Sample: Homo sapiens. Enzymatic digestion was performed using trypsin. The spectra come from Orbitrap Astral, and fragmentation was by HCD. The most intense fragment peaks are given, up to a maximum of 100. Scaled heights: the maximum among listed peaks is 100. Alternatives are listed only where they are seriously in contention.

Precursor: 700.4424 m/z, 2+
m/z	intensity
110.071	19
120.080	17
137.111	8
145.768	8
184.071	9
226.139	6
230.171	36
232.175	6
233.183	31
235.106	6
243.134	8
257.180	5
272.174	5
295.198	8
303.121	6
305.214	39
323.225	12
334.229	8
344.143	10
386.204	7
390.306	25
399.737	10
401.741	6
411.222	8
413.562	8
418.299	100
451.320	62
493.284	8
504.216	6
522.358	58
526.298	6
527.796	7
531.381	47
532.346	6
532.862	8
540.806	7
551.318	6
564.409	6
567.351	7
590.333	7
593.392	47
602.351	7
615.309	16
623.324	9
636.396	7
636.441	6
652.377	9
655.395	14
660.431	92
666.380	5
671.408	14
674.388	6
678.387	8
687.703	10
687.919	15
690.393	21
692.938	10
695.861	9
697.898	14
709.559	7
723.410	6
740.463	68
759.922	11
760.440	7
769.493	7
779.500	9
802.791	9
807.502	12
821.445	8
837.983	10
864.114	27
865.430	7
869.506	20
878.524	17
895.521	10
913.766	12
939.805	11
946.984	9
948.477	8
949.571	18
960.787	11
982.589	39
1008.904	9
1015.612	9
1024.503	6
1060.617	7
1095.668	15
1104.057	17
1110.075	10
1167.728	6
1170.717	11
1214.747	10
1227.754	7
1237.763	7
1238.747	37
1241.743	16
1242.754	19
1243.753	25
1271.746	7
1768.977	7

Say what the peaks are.
y(1) +K[TMTpro] (451.32); y(2) +A (522.36); y(3) +A (593.39); y(4) +F (740.46); y(5) +E (869.51); y(6) +L (982.59); b(1) +[TMTpro]-L (418.30); b(2) +L (531.38); b(3) +E (660.43); b(4) +F (807.50); b(5) +A (878.52); b(6) +A (949.57); a(1) (390.31); a(4) (779.50); internal-LE (243.13); immonium F (120.08); cleaved tag (305.21)

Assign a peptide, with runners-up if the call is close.
[TMTpro]-LLEFAAK[TMTpro]
ID confidence: 99%

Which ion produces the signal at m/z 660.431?
m/z: 660.431 | Ion: b(3) | Description: the first 3 residues (LLE), charge 1+

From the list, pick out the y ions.
y1, y2, y3, y4, y5 and y6.

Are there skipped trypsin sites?
No, none.

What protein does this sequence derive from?
Long-chain-fatty-acid--CoA ligase 6 (ACSL6, Q9UKU0), residues 389 to 395.